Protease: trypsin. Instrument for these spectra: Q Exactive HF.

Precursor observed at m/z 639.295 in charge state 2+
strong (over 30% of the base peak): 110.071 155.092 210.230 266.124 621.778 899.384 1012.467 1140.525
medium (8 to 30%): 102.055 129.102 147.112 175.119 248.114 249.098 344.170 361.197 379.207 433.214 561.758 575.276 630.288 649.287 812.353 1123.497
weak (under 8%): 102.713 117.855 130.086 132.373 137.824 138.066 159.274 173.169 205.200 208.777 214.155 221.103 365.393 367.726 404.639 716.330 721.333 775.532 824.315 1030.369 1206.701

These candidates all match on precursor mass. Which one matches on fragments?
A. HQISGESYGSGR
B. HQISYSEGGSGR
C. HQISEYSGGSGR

HQISYSEGGSGR, listed as B.

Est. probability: 99%
Interpreted peaks:
y10	1012.467
imm(H)	110.071
y9	899.384
b2	266.124
y11	1140.525
b2-NH3	249.098
b3-H2O	361.197
y5	433.214
y7	649.287
y1	175.119
imm(E)	102.055
y8	812.353
y11-H2O++	561.758
b3	379.207
parent-H2O++	630.288
b2-H2O	248.114
y11-NH3	1123.497
b6	716.330